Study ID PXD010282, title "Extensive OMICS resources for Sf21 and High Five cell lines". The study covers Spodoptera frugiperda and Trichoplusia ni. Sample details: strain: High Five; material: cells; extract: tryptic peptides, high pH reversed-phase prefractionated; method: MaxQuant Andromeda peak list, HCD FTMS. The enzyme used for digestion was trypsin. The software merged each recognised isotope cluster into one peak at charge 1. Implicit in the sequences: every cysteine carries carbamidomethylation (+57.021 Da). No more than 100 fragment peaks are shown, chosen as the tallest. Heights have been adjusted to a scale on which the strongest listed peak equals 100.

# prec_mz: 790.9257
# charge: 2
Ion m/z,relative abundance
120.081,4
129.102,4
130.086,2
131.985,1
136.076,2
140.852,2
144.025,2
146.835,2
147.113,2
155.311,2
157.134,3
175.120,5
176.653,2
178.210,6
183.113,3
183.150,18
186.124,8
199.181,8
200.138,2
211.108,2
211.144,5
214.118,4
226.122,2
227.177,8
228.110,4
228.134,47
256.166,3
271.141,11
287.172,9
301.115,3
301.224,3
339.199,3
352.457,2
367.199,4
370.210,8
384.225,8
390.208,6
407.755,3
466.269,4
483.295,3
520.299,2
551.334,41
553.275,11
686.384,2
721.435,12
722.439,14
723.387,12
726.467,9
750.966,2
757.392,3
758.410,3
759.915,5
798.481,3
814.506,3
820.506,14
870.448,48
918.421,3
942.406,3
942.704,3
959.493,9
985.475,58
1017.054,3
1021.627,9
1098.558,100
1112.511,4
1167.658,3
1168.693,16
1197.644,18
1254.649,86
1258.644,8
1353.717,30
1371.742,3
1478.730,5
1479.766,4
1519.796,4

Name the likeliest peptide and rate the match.
INVGVLDFAVYQSR
Match probability: 0.99

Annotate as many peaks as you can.
imm. F at 120.08, imm. Y at 136.08, y1 at 175.12, internal NV-CO at 186.12, a2 at 200.14, b2-NH3 at 211.11, internal NV at 214.12, b2 at 228.13, internal VGV at 256.17, internal NVG at 271.14, b4-NH3 at 367.20, internal NVGV at 370.21, b4 at 384.23, y3 at 390.21, b5-NH3 at 466.27, b5 at 483.30, y4 at 553.28, y6 at 723.39, y7 at 870.45, y8 at 985.48, y9 at 1098.56, y11 at 1254.65, y12 at 1353.72

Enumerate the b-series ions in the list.
b2, b4 and b5.